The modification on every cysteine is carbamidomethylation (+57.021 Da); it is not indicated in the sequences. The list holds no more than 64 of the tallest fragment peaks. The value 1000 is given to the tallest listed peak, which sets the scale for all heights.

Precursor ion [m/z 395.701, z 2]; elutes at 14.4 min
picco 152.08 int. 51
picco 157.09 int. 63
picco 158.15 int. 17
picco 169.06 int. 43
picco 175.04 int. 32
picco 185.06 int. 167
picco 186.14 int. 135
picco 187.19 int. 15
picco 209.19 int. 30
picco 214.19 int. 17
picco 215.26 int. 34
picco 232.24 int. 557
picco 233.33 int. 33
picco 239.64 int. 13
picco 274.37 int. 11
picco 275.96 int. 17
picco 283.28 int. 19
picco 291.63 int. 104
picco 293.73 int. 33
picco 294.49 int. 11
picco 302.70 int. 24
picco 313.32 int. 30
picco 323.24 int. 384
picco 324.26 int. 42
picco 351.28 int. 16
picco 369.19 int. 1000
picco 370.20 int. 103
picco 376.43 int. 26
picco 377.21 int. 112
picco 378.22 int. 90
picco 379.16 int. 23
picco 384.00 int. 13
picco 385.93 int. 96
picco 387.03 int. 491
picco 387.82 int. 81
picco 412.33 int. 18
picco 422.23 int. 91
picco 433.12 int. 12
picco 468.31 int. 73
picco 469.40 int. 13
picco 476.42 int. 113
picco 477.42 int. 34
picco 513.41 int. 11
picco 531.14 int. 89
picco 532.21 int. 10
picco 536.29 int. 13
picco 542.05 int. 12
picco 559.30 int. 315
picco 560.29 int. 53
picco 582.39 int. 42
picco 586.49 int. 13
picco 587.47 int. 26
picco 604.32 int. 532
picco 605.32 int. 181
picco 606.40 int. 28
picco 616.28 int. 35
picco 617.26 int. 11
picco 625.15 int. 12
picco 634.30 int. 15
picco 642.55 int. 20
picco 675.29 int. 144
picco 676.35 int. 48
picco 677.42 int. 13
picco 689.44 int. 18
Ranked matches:
- [-17.0265]-QPNVHGR (confidence 99%)
Elemental formula: C33H51N13O10
Calculated mass: 789.3882 Da
Explained intensity: 57%
Bond coverage: 5 of 6
Matched peaks: {"157.09": "y1-H2O", "175.04": "y1", "209.19": "b2", "232.24": "y2", "291.63": "y5²⁺", "323.24": "b3", "369.19": "y3", "370.20": "y3 iso1", "387.03": "precursor-H2O²⁺", "422.23": "b4", "468.31": "y4", "469.40": "y4 iso1", "559.30": "b5", "560.29": "b5 iso1", "582.39": "y5", "616.28": "b6", "617.26": "b6 iso1"}

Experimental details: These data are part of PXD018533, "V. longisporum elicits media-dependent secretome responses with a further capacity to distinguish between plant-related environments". Taxon: Verticillium longisporum. Sample details: strain: Vl43; material: culture supernatant (exoproteome); medium: simulated xylem medium; time: 4 days in test medium after 4 days pre-culture. The protease used was trypsin. The spectra come from LTQ Orbitrap Velos, and fragmentation was by CID. Fragments were measured at unit resolution, so match them within 0.5 m/z.